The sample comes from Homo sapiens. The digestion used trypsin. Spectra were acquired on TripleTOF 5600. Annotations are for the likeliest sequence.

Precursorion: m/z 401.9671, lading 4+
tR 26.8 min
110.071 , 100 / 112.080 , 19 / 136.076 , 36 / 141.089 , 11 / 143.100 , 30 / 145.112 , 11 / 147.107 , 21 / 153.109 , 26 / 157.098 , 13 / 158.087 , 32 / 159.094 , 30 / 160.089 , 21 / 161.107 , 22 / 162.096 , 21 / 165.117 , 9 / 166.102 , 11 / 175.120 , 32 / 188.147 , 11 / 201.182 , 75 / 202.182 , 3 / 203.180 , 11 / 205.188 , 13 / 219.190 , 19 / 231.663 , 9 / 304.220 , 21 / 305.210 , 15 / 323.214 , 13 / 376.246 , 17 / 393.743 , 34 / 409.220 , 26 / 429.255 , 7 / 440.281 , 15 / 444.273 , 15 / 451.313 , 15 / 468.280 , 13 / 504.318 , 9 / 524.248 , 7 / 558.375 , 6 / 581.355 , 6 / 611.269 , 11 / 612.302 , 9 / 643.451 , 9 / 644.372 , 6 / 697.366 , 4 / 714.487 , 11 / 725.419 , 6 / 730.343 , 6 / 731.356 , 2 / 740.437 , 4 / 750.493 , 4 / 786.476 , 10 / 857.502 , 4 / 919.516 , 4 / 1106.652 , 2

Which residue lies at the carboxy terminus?
Arginine (R).

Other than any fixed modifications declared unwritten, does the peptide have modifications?
Yes, list an iTRAQ 8-plex tag on the N-terminus.

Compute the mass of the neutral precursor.
The expression (m/z − 1.00728) × 4 evaluates to 1603.839 Da.

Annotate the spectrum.
ion	m/z
y(1) +R	175.120
y(3) +YA	409.220
y(4) +D	524.248
y(5) +S	611.269
b(4)	786.476
b(4)++	393.743
b(5) +A	857.502
b(5)++	429.255
a(3)	643.451
H immonium	110.071
Y immonium	136.076
whole tag	305.210

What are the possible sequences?
- (itraq8)-RLPDAHSDYAR, 99%

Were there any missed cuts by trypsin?
The peptide has 1, after R1.

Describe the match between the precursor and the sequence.
We calculate m/z 401.9666, so the error is +1.2 ppm.

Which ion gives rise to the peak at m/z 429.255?
The peak at m/z 429.255 is the ion b(5)++, which here means the first 5 residues (RLPDA), charge 2+.